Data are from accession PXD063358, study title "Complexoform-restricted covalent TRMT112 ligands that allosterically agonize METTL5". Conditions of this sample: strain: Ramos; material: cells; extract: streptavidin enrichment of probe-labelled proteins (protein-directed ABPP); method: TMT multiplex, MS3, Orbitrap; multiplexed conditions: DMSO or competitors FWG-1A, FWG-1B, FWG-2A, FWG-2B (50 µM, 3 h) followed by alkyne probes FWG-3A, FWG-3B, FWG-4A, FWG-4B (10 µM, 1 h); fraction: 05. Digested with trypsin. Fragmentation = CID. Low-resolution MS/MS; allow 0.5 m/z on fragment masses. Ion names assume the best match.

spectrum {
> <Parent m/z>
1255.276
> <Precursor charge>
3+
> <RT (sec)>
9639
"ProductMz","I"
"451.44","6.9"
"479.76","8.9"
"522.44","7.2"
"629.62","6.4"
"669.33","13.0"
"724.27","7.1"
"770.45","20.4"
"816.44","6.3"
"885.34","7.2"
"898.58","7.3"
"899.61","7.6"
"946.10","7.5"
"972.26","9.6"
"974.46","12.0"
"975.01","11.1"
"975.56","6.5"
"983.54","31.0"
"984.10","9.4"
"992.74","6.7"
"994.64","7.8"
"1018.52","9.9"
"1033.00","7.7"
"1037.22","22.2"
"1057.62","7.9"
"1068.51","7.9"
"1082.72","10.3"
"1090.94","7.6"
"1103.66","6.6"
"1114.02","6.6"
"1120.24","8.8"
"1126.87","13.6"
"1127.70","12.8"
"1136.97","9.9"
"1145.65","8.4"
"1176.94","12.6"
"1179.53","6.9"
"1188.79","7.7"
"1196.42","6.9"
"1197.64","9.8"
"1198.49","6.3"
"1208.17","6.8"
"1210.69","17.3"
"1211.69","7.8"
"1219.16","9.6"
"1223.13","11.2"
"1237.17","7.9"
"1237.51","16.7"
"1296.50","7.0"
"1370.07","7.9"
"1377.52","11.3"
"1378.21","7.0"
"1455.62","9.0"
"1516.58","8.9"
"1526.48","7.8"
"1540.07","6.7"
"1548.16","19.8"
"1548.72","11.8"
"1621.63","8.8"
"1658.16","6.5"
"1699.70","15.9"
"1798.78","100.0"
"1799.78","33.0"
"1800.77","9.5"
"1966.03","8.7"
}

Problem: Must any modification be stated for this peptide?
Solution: Yes. On the peptide: a TMTpro tag on the N-terminus and a TMTpro tag on K28.

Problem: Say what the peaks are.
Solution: 451.44 (y1) | 522.44 (y2) | 669.33 (y3) | 770.45 (y4) | 898.58 (y5) | 974.46 (y15-H2O²⁺) | 983.54 (y15²⁺) | 994.64 (y6-NH3) | 1033.00 (y16²⁺) | 1068.51 (b7) | 1082.72 (y7) | 1179.53 (b8-H2O) | 1197.64 (b8) | 1198.49 (b8 M+1) | 1210.69 (y8) | 1211.69 (y8 M+1) | 1377.52 (b22²⁺) | 1455.62 (b10) | 1548.16 (b25²⁺) | 1621.63 (b26²⁺) | 1699.70 (b12) | 1798.78 (b13) | 1799.78 (b13 M+1) | 1966.03 (y15)

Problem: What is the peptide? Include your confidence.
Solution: [TMTpro]-ESPFSSEEEEEDVPLDSDVEQALQTFAK[TMTpro] (0.99)

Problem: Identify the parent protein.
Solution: [F-actin]-monooxygenase MICAL1 (MICAL1, Q8TDZ2), residues 871 to 898.

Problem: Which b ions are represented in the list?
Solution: b7, b8, b10, b12, b13, b22, b25 and b26.